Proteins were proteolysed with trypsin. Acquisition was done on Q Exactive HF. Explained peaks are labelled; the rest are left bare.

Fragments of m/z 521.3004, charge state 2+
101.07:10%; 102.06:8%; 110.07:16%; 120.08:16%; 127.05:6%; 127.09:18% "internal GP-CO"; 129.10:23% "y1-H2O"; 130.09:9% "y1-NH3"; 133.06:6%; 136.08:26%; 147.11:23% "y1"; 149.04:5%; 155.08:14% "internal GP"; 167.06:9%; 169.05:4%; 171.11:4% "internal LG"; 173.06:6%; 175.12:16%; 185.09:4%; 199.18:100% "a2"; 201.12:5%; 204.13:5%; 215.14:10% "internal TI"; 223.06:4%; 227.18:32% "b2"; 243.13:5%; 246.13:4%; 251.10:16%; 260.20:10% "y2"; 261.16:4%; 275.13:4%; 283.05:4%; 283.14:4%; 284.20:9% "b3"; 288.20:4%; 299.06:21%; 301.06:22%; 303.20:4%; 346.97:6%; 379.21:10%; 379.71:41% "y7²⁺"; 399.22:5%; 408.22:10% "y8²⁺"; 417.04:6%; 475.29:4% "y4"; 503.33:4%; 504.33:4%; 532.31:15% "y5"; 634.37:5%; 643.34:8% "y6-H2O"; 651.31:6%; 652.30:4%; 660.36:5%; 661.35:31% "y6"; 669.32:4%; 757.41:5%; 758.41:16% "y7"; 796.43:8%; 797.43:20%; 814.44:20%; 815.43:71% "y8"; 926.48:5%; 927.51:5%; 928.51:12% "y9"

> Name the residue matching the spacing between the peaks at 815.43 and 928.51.
That is a gap of 113.08, so it matches leucine or isoleucine (L/I) (residue mass 113.08).

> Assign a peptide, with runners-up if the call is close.
ILGPQ[Deamidated]GNTIK - 0.98

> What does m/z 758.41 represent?
For m/z 758.41, the assignment is y7: the last 7 residues (PQGNTIK), charge 1+.